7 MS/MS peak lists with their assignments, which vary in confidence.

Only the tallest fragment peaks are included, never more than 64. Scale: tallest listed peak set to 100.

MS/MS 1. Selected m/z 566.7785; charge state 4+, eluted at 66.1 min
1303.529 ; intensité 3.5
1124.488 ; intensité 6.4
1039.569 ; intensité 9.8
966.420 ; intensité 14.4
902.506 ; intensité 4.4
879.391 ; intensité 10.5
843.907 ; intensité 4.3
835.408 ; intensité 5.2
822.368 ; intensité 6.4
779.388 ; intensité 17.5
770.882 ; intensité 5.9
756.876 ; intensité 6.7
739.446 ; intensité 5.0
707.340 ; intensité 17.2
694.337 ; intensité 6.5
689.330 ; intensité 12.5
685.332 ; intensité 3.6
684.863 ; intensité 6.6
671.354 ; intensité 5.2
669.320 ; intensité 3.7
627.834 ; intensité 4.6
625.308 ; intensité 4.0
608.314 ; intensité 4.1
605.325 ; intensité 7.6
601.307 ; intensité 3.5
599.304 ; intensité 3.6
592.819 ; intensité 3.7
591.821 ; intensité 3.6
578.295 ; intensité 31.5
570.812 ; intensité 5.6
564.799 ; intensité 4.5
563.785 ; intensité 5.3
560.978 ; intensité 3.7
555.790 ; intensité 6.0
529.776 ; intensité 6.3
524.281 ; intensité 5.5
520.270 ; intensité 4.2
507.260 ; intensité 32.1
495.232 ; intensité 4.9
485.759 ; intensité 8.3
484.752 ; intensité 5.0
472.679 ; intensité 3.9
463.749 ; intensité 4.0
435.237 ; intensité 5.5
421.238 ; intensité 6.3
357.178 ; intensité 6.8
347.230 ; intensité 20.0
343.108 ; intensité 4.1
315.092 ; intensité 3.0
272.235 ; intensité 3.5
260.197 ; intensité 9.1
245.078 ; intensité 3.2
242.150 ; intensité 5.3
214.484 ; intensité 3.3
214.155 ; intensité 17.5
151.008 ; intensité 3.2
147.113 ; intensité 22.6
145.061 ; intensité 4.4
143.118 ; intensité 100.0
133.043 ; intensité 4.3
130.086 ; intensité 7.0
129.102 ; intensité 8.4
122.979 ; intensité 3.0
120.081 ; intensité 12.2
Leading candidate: [Carbamidomethyl]-LADLLRYHTSASGDEAC[Carbamidomethyl]SLK (75%)
Labelled peaks:
ion	m/z
y1-H2O	129.102
y1-NH3	130.086
Imm-C(cam)	133.043
a1	143.118
internal SG	145.061
y1	147.113
a2	214.155
b2	242.150
internal DE	245.078
y2	260.197
y3	347.230
b3	357.178
y4	507.260
b9²⁺	570.812
y5	578.295
b10-H2O²⁺	605.325
y6-H2O	689.330
y6	707.340
b6	739.446
b14²⁺	779.388
y7	822.368
b15²⁺	843.907
y8	879.391
b7	902.506
y9	966.420
b8	1039.569
y11	1124.488

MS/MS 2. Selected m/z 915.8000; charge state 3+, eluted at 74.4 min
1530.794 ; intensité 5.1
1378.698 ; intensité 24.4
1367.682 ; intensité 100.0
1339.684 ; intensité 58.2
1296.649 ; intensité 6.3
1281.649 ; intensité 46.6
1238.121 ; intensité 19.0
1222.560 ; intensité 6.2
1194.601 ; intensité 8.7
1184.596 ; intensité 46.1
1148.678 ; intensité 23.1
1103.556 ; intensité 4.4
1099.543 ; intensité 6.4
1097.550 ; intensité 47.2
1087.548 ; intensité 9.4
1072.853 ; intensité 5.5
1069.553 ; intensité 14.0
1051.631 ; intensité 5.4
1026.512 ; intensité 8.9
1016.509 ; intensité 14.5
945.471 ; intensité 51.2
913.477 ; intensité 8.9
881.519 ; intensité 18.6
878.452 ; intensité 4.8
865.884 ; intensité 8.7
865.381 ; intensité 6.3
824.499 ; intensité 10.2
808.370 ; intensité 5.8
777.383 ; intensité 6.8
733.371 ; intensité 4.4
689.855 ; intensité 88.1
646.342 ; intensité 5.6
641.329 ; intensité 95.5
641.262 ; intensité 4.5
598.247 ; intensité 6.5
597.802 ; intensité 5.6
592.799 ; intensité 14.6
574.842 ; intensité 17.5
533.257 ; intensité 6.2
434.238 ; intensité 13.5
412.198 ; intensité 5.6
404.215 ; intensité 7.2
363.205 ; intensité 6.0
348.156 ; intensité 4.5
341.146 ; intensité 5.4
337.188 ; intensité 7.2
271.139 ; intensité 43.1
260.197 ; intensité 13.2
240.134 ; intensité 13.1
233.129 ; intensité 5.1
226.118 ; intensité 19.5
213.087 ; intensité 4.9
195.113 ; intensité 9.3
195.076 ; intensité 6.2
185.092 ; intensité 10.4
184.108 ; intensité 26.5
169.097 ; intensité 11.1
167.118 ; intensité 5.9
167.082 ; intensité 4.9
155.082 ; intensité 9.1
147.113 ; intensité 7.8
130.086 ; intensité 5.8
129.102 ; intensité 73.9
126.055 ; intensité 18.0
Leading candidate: [Carbamidomethyl]-VNPWQVRGGSTGAPPPAAPAMIEQEK (70%)
Labelled peaks:
ion	m/z
a1	129.102
y1-NH3	130.086
y1	147.113
internal PP-CO	167.118
internal AP	169.097
internal PP	195.113
internal GAP	226.118
internal PAA	240.134
b2	271.139
internal PPAA	337.188
internal APPP	363.205
y3	404.215
internal PWQ	412.198
internal PPPAA	434.238
y4	533.257
y11²⁺	592.799
y12²⁺	641.329
y5	646.342
y13²⁺	689.855
y6	777.383
y8	945.471
y9	1016.509
y10	1087.548
y11	1184.596
y24²⁺	1238.121
y12	1281.649
b12	1296.649
a13	1339.684
b13	1367.682
y13	1378.698

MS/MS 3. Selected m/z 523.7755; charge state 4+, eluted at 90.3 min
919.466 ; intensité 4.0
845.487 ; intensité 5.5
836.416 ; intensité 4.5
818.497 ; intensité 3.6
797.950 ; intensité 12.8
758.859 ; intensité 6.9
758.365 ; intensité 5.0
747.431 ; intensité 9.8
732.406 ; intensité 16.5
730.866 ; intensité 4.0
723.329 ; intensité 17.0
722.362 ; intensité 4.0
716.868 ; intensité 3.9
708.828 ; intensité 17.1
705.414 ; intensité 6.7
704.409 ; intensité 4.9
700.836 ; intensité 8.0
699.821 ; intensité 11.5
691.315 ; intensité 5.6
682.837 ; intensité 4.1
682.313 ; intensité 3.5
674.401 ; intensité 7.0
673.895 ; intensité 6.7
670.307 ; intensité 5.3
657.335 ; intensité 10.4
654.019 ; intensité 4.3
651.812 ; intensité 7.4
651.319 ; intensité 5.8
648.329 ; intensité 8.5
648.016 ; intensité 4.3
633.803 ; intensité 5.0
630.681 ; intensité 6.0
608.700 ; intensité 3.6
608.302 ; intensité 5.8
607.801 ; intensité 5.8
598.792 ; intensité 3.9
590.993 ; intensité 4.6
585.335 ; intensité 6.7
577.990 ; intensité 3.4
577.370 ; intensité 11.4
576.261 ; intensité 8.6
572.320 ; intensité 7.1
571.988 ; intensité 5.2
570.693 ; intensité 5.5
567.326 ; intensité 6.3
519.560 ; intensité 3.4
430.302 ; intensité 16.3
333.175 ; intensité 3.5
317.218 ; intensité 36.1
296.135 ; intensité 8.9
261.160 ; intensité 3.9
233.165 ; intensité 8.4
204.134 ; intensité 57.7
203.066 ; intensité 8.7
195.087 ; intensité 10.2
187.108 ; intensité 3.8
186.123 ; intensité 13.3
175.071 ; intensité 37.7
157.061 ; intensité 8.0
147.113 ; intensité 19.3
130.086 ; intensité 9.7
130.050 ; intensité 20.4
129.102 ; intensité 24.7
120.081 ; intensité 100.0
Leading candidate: DSTGHTFATRLNN[Deamidated]VFIIGK (50%) or DSTGHTFATRLN[Deamidated]NVFIIGK (45%)
Localization is not certain.
From protein: 40S ribosomal protein S4 (LOC113495374, A0A7E5VNH5)
Protein's organism: Trichoplusia ni
Labelled peaks (top candidate):
ion	m/z
Imm-F	120.081
y1-H2O	129.102
y1-NH3	130.086
y1	147.113
a2	175.071
y2-H2O	186.123
y2-NH3	187.108
internal GH	195.087
b2	203.066
y2	204.134
internal FI-CO	233.165
internal FI	261.160
internal TGH	296.135
y3	317.218
y4	430.302
y5	577.370
y15³⁺	577.990
y17³⁺	630.681
b12²⁺	651.319
y12²⁺	673.895
y12²⁺ 13C	674.401
b13-H2O²⁺	699.821
b13²⁺	708.828
y13²⁺	747.431
b14²⁺	758.365
y14²⁺	797.950

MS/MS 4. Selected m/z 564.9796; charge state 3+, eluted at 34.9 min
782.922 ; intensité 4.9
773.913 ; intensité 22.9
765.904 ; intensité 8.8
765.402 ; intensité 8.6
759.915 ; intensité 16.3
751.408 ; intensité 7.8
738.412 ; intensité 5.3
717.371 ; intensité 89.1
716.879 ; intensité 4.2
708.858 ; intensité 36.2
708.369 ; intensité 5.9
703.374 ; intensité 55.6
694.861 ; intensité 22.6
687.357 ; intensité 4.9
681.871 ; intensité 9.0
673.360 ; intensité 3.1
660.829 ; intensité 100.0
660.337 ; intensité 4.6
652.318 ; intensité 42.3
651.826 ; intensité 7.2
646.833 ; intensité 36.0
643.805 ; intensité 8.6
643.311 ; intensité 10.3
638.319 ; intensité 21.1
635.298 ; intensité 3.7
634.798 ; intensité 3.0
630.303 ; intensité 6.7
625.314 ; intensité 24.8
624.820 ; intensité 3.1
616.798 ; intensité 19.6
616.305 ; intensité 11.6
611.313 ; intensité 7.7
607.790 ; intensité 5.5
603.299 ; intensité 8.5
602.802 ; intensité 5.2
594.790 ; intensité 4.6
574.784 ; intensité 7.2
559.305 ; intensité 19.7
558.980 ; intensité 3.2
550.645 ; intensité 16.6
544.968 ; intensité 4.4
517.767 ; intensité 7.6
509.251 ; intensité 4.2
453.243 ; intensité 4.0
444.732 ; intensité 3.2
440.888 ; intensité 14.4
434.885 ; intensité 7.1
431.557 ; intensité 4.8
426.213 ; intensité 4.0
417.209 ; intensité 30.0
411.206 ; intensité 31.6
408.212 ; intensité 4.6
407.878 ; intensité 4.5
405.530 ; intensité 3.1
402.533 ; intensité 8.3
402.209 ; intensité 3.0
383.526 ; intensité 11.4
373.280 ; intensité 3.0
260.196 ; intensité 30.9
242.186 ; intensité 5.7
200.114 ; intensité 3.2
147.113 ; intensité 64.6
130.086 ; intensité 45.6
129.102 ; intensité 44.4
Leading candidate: [Carbamyl]-RGLRNQHENTALLK (75%)
Labelled peaks:
ion	m/z
y1-H2O	129.102
y1-NH3	130.086
y1	147.113
b1	200.114
y2-H2O	242.186
y2	260.196
y3	373.280
b7-NH3²⁺	444.732
b7²⁺	453.243
b8-NH3²⁺	509.251
b8²⁺	517.767
precursor-H2O³⁺	558.980
precursor-NH3³⁺	559.305
b9²⁺	574.784
b10-H2O²⁺	616.305
b10-NH3²⁺	616.798
b10²⁺	625.314
b11-H2O²⁺	651.826
b11-NH3²⁺	652.318
b11²⁺	660.829
b12-H2O²⁺	708.369
b12-NH3²⁺	708.858
b12²⁺	717.371
y13-H2O²⁺	738.412
b13-NH3²⁺	765.402
b13-NH3²⁺ 13C	765.904
b13²⁺	773.913

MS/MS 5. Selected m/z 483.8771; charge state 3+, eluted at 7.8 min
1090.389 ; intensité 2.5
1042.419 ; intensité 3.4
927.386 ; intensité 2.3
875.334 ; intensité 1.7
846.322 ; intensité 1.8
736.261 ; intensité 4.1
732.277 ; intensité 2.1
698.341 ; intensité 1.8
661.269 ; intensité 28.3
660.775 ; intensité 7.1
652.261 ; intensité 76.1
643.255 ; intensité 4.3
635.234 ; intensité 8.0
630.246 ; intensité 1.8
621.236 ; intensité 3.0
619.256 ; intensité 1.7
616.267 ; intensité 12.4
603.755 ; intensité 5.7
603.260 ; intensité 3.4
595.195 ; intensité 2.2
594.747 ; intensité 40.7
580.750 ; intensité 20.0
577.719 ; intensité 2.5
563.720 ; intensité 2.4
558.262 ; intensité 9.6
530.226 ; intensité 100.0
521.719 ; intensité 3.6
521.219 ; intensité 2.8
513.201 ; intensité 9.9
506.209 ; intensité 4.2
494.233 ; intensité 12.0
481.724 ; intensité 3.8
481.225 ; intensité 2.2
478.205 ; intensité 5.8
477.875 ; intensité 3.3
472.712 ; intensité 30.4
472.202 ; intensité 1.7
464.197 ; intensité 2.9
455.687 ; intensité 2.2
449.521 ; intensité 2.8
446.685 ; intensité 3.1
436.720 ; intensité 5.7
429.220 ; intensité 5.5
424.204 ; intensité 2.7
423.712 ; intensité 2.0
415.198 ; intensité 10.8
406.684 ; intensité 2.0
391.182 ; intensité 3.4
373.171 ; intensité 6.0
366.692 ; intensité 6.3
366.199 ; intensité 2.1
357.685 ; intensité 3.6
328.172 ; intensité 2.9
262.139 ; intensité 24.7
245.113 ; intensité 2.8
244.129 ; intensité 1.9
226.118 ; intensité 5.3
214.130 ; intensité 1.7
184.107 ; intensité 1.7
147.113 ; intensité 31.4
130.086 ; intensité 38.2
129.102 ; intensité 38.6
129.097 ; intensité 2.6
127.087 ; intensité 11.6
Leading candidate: [Carbamidomethyl]-RNTERDDDEDK (85%)
Elemental formula: C54H88N20O27
From protein: Eukaryotic translation initiation factor 3 subunit C (LOC113503061, A0A7E5WK01)
Protein's organism: Trichoplusia ni
Stretches of unproven order: none
Labelled peaks:
ion	m/z
y1-H2O	129.102
y1-NH3	130.086
y1	147.113
b1	214.130
y2-H2O	244.129
y2-NH3	245.113
y2	262.139
b2	328.172
b5²⁺	357.685
y3-H2O	373.171
y3	391.182
b6-NH3²⁺	406.684
b6²⁺	415.198
b3	429.220
y7²⁺	446.685
b7-NH3²⁺	464.197
b7²⁺	472.712
precursor-H2O³⁺	477.875
precursor-NH3³⁺	478.205
y4	506.209
b8-H2O²⁺	521.219
b8-H2O²⁺ 13C	521.719
b8²⁺	530.226
b4	558.262
b9²⁺	594.747
y5	621.236
b10-H2O²⁺	643.255
b10²⁺	652.261
y6	736.261
y7-NH3	875.334
b7-NH3	927.386
b8-NH3	1042.419

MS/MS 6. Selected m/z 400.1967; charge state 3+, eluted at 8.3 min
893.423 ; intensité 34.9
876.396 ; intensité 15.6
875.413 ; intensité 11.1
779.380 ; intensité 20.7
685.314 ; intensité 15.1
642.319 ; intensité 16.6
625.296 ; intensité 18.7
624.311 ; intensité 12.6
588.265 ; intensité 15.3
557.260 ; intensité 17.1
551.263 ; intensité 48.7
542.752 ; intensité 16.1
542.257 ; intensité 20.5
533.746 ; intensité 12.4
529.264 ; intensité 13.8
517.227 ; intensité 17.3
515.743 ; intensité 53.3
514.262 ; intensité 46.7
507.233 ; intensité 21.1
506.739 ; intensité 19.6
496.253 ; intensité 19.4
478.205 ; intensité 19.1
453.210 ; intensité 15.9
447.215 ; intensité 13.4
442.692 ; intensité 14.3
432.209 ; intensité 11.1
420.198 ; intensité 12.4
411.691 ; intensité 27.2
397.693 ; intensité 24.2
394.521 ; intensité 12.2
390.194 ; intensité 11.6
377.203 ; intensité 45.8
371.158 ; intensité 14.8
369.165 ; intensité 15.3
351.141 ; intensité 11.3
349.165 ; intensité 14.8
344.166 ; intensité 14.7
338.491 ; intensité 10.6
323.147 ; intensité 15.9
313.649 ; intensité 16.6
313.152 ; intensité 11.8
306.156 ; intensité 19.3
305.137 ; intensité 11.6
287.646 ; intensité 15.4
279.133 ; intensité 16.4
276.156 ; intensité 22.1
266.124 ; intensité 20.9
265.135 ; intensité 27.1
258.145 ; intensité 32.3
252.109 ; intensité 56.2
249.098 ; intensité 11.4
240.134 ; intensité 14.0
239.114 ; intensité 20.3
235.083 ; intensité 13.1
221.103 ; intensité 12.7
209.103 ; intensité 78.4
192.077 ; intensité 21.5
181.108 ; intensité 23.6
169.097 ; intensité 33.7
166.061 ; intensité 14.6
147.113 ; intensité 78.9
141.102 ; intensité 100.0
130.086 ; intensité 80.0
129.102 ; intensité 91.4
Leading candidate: PAHNHQHTEK (99%)
Elemental formula: C50H75N19O16
From protein: La-related protein 1-like (LOC113508673, A0A7E5X2W4)
Protein's organism: Trichoplusia ni
Stretches of unproven order: none
Labelled peaks:
ion	m/z
y1-H2O	129.102
y1-NH3	130.086
a2	141.102
y1	147.113
b2	169.097
internal AH-CO	181.108
internal AH	209.103
internal HT-H2O	221.103
internal HT	239.114
internal HN	252.109
y2-H2O	258.145
internal HQ	266.124
y2	276.156
b5²⁺	279.133
b3	306.156
y5-NH3²⁺	313.152
internal AHN	323.147
y8³⁺	344.166
y3	377.203
y6²⁺	390.194
precursor-NH3³⁺	394.521
b7²⁺	411.691
b4	420.198
y7²⁺	447.215
b8-H2O²⁺	453.210
y4-H2O	496.253
y8-H2O²⁺	506.739
y8-NH3²⁺	507.233
y4	514.262
y8²⁺	515.743
internal HNHQ	517.227
a5	529.264
y9-H2O²⁺	542.257
y9-NH3²⁺	542.752
y9²⁺	551.263
b5	557.260
y5-H2O	624.311
y5-NH3	625.296
y5	642.319
b6	685.314
y6	779.380
y7-H2O	875.413
y7-NH3	876.396
y7	893.423

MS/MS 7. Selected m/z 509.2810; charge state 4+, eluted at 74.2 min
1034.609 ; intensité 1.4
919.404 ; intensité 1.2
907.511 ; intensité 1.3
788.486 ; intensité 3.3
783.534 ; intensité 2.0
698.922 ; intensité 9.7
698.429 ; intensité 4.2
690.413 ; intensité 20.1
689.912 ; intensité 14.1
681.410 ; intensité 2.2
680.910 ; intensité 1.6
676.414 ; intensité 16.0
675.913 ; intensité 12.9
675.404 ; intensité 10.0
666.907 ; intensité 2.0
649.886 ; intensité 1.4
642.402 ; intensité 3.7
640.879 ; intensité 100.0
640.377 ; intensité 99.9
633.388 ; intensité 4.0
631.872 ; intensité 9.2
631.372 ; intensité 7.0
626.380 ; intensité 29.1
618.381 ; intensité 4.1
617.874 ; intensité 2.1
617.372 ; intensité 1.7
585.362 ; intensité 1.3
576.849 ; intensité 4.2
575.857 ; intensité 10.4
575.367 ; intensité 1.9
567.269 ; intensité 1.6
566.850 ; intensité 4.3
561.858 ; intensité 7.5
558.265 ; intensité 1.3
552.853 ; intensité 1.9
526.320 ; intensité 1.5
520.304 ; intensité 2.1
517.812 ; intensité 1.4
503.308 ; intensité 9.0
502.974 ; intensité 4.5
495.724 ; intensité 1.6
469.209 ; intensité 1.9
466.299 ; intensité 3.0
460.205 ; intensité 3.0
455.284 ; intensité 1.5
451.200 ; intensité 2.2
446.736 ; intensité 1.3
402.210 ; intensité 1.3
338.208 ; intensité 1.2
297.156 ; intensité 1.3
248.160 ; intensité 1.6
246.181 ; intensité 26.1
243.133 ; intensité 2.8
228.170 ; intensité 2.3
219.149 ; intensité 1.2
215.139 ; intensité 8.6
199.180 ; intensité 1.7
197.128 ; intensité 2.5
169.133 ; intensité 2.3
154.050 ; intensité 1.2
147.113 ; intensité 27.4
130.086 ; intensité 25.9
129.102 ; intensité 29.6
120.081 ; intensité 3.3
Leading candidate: RKPSAES[Phospho]TPVLLGGVTITK (40%) or RKPSAEST[Phospho]PVLLGGVTITK (35%) or RKPS[Phospho]AESTPVLLGGVTITK (10%)
Localization is not certain.
From protein: RE1-silencing transcription factor-like isoform X4 (LOC113493546, A0A7E5VGK3)
Protein's organism: Trichoplusia ni
Labelled peaks (top candidate):
ion	m/z
y1-H2O	129.102
y1-NH3	130.086
y1	147.113
y2	248.160
y7²⁺	338.208
b8-H2O²⁺	460.205
b8²⁺	469.209
b10-H2O²⁺	558.265
b10²⁺	567.269
y6	618.381
b12-H3PO4²⁺	631.372
b12-H3PO4²⁺ 13C	631.872
y7	675.404
y8	788.486
b8-H2O	919.404

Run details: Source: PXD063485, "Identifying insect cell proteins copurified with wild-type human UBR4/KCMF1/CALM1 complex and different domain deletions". The sample material stems from Trichoplusia ni. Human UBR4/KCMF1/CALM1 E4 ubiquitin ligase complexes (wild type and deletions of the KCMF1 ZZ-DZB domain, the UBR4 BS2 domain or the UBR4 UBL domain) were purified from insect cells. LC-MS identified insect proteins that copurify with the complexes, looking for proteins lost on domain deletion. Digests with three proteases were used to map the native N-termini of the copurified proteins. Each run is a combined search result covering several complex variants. Sample details: strain: High Five cells; material: purified recombinant human UBR4/KCMF1/CALM1 complex with copurified insect proteins; extract: HisTrap affinity and size-exclusion purification. The enzyme used for digestion was trypsin. Spectra were recorded on Orbitrap Exploris 480 using HCD fragmentation.